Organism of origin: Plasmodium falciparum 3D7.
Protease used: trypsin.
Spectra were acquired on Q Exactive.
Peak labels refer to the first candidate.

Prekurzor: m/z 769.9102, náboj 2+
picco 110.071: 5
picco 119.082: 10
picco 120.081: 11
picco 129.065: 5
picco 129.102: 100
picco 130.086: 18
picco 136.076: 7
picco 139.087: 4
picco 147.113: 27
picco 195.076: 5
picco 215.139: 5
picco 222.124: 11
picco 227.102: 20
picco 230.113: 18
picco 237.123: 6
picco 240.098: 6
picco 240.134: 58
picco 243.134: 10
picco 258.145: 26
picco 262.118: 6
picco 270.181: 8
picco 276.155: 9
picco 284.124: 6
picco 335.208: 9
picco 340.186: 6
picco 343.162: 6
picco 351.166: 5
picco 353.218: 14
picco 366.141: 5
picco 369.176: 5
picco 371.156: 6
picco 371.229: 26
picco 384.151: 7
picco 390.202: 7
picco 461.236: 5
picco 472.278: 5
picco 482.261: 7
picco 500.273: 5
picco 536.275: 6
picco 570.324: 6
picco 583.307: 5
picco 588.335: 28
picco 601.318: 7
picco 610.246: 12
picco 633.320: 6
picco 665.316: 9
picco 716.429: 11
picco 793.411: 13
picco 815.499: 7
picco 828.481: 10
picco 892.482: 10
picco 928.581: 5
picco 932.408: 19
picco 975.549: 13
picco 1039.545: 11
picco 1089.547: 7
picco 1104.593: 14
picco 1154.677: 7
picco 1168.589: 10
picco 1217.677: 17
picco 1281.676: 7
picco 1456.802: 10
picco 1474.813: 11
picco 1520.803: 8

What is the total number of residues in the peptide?
12 amino acid residues.

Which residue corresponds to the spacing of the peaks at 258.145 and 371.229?
The observed gap, 113.084, agrees with the residue mass of leucine or isoleucine (L/I), 113.084.

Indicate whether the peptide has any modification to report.
Yes, the peptide carries oxidation on M9.

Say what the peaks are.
[(120.081, "imm(F)"), (129.102, "y1-H2O"), (130.086, "y1-NH3"), (147.113, "y1"), (240.134, "b2-H2O"), (258.145, "b2"), (276.155, "y2"), (353.218, "b3-H2O"), (371.229, "b3"), (390.202, "LEF internal"), (472.278, "a4"), (482.261, "b4-H2O"), (500.273, "b4"), (536.275, "y4"), (601.318, "y5-CH4SO"), (665.316, "y5"), (793.411, "y6"), (828.481, "y7-CH4SO"), (892.482, "y7"), (975.549, "y8-CH4SO"), (1039.545, "y8"), (1104.593, "y9-CH4SO"), (1168.589, "y9"), (1217.677, "y10-CH4SO"), (1281.676, "y10")]

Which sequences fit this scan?
EKLEFVKEM[Oxidation]LEK, 0.99

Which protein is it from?
60S ribosomal protein L3 (PF3D7_1027800, Q8IJC6), residues 187 to 198.

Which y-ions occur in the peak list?
y1, y2, y4, y5, y6, y7, y8, y9 and y10.

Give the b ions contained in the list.
b2, b3 and b4.